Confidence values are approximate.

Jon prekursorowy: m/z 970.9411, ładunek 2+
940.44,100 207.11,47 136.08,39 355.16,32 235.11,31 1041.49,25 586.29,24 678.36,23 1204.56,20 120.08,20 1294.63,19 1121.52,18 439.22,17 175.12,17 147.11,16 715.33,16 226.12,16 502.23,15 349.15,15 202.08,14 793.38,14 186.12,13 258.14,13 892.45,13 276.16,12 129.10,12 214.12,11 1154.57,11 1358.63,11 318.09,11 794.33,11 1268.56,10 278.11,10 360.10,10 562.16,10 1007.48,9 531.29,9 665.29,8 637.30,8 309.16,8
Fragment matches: 147.11 (y1), 276.16 (y2), 439.22 (y3), 586.29 (y4), 715.33 (y5), 940.44 (y7), 1041.49 (y8), 1154.57 (y9), 1358.63 (y11), 235.11 (b2), 349.15 (b3), 129.10 (y1-H2O), 258.14 (y2-H2O), 1294.63 (y11-CH4SO), 207.11 (a2), 202.08 (int NS), 226.12 (int PQ), 278.11 (int YN), 355.16 (int PQE), 502.23 (int PQEF), 665.29 (int PQEFY), 794.33 (int PQEFYE), 120.08 (Imm-F), 136.08 (Imm-Y)
Proposed peptide: AYNSFGM[+15.9949]LTPQEFYEK
Confidence: very high
Lower-ranked matches: -
Calculated monoisotopic mass: 1939.8662 Da
Mass error: +0.7 ppm
Explained intensity: 72%
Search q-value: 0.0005

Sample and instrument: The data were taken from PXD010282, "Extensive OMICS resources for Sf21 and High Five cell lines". Species in the dataset: Spodoptera frugiperda and Trichoplusia ni. Experimental condition: strain: Sf21; material: cells; extract: tryptic peptides, high pH reversed-phase prefractionated; method: MaxQuant Andromeda peak list, HCD FTMS. The digesting enzyme was trypsin. These are deconvoluted peaks, so an ion of higher charge, the precursor included, can appear at its 1+ m/z.